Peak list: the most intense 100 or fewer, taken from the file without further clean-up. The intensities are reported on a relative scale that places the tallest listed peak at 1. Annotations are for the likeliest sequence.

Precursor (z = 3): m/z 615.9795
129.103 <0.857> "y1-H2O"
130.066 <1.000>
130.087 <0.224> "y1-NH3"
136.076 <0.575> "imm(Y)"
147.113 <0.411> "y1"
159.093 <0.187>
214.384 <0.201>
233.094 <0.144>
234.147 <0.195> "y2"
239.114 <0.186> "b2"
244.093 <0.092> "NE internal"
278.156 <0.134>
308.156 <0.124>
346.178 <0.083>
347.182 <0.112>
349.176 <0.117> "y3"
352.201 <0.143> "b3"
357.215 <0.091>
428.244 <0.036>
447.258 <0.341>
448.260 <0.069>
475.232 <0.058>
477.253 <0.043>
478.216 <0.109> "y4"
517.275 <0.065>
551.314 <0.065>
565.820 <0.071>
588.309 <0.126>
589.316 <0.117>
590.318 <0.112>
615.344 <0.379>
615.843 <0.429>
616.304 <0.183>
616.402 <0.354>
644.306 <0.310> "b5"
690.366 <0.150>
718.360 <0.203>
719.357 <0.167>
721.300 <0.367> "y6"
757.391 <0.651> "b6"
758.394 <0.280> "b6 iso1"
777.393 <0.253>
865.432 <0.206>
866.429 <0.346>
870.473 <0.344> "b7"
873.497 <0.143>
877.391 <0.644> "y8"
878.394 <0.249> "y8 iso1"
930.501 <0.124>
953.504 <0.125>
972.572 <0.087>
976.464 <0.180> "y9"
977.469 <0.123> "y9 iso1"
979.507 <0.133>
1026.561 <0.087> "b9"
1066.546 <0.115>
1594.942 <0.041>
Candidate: THLYELLVGVNEEDSK (prob. 99%)
Modifications: none; Elemental formula: C81H128N20O29; Theoretical neutral mass: 1844.9156 Da; Intensity explained: 48%; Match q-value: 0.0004; Protein: Nucleolar protein 5, putative (PF3D7_1008800, Q8IJV7); Position in protein: 124-139; Organism: Plasmodium falciparum; Precursor neutral mass: 1844.917 Da

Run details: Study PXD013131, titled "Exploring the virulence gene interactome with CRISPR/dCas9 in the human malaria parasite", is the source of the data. The sample under study is from Plasmodium falciparum 3D7. Conditions of this sample: strain: 3D7. The proteins had been digested by trypsin. Instrument = Q Exactive HF-X; fragmentation = HCD.